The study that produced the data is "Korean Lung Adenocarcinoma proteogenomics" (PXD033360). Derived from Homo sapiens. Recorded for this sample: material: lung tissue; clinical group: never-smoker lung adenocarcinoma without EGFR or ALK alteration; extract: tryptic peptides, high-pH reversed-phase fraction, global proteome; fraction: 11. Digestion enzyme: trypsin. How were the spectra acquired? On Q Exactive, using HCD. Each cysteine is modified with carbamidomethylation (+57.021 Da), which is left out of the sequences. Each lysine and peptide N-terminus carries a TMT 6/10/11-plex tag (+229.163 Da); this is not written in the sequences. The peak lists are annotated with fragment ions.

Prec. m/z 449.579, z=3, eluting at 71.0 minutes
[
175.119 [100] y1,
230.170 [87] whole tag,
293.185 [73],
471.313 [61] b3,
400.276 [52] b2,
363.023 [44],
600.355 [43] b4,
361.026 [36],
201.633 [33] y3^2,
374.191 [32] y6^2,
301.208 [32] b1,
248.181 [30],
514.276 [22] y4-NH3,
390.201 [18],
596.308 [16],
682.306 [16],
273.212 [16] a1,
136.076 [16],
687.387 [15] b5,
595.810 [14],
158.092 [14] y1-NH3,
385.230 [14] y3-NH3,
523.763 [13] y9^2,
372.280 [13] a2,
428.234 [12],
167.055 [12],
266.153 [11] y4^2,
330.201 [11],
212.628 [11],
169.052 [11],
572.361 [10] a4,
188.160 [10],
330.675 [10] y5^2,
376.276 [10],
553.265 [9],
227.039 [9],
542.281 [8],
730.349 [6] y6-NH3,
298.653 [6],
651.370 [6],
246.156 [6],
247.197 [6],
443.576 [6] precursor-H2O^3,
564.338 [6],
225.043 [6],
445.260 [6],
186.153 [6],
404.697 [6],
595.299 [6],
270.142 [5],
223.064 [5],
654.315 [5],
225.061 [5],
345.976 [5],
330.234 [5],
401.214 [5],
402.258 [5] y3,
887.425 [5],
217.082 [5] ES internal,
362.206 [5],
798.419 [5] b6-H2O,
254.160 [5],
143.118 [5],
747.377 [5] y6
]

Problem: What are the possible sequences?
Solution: AVAESEEARR (very strong)

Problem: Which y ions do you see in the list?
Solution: y1, y3, y4, y5, y6 and y9.

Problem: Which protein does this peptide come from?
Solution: Rootletin (CROCC, Q5TZA2), residues 1559 to 1568.

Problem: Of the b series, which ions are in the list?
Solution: b1, b2, b3, b4 and b5.